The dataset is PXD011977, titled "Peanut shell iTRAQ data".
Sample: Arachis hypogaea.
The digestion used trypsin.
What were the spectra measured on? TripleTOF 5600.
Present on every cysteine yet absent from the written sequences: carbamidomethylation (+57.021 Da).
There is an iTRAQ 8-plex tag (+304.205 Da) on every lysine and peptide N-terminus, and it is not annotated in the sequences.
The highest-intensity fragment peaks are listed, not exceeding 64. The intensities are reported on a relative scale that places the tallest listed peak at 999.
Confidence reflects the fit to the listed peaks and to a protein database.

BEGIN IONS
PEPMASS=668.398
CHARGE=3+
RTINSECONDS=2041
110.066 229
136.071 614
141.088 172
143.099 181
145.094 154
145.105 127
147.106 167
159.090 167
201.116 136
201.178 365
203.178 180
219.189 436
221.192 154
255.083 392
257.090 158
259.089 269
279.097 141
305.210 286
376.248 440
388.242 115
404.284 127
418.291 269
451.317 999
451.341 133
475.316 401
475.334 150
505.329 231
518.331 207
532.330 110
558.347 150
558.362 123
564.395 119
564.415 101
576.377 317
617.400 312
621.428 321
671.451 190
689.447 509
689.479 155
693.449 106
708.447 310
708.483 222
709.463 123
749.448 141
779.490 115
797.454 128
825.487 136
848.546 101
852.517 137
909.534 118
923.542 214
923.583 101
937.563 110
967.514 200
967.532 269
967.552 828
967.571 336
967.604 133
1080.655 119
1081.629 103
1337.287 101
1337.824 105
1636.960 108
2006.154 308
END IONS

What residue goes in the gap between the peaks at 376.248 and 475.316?
The gap equals 99.068 and corresponds to valine (V), which has a residue mass of 99.068.

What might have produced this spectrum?
AVTLYDLGSASGLK
Assignment confidence: high, 99%

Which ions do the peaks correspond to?
451.32 y1 +K, 564.40 y2 +L, 621.43 y3 +G, 708.45 y4 +S, 779.49 y5 +A, 923.54 y7 +GS, 376.25 b1 +A, 475.32 b2 +V, 689.45 b4 +TL, 852.52 b5 +Y, 967.53 b6 +D, 558.36 b3-H2O, 305.21 whole tag

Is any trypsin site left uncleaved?
It has none.